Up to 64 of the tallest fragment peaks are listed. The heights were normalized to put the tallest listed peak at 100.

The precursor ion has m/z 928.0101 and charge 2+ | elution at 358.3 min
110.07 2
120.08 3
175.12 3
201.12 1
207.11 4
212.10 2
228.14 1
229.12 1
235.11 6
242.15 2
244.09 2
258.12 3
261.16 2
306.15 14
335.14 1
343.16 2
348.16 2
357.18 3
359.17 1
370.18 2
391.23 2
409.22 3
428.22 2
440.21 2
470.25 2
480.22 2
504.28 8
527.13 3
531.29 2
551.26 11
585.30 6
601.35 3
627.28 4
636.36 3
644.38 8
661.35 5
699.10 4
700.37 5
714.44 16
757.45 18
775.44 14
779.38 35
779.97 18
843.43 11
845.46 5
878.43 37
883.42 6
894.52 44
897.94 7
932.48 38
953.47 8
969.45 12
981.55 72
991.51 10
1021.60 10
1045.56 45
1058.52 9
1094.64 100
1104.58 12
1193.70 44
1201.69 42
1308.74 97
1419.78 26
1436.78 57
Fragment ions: y1 +R at 175.12, y4 +QVE at 531.29, y5 +L at 644.38, y6 +L at 757.45, y7 +H at 894.52, y8 +S at 981.55, y9 +L at 1094.64, y10 +V at 1193.70, y11 +D at 1308.74, y12 +Q at 1436.78, y13++ +L at 775.44, b2 +SF at 235.11, b3 +A at 306.15, y12-NH3 at 1419.78, a2 at 207.11, int. LS at 201.12, int. QV at 228.14, int. VE at 229.12, int. LQ at 242.15, int. QD at 244.09, int. QDV at 343.16, int. LQD at 357.18, int. ALQD at 428.22, imm(H) at 110.07, imm(F) at 120.08
Matches: {"SFALQDVLSHLLQVER": "almost certain"}
Formula: C83H135N23O25; Share of listed intensity explained: 57%; Bonds covered: 12 of 15; Protein: Uncharacterized protein (BN1205_046600, B9PUI7); Position in protein: 241-256; Protein's organism: Toxoplasma gondii; Observed mass: 1854.006 Da

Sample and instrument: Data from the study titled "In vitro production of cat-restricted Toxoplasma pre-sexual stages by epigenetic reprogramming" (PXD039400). Species in the dataset: Homo sapiens and Toxoplasma gondii RH. Experimental condition: strain: RH AP2XII-1 mAID / AP2XI-2 mAID; material: infected human foreskin fibroblast cells; genotype: AP2XII-1 and AP2XI-2 conditional double knockdown (auxin-inducible degron); treatment: indole-3-acetic acid (AP2 depletion); time: 48 h; medium: DMEM with 10% fetal bovine serum. The peptides come from proteins digested with trypsin. Spectra from Q Exactive HF.